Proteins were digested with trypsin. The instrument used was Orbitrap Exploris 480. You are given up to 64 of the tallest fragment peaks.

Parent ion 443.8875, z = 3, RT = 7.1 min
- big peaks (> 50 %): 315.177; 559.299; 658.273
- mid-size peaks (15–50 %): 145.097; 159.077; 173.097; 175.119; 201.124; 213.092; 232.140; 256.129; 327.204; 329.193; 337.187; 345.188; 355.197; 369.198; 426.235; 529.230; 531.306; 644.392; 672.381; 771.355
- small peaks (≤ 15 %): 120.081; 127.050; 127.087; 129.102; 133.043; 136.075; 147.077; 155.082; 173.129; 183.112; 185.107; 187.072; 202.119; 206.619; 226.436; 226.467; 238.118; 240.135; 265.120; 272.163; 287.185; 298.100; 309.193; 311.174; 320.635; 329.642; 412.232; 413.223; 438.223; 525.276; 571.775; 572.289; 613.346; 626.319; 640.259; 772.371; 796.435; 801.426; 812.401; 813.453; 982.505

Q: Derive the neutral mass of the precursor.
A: 1328.641 Da, calculated as (m/z − 1.00728) × 3.

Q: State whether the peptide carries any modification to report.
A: Yes. On the peptide: carbamidomethylation on C8.

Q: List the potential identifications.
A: RASPFLEC(cam)HGR
Confidence: very high, 99%

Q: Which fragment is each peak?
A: y1 = 175.119; y2 = 232.140; y3 = 369.198; y4 = 529.230; y4^2 = 265.120; y5 = 658.273; y5^2 = 329.642; y6 = 771.355; b3 = 315.177; b4 = 412.232; b4^2 = 206.619; b5 = 559.299; b6 = 672.381; b7 = 801.426; y5-18 = 640.259; y5-18^2 = 320.635; a3 = 287.185; a5 = 531.306; a6 = 644.392; int AS = 159.077; int ASP-18 = 238.118; int ASP = 256.129; F immonium = 120.081; C(cam) immonium = 133.043

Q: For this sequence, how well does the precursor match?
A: The m/z should be 443.8875 in theory, so the error is -0.1 ppm.

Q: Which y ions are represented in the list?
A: y1, y2, y3, y4, y5 and y6.

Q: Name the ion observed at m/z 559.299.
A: m/z: 559.299 | Ion: b5 | Description: the first 5 residues (RASPF), charge 1+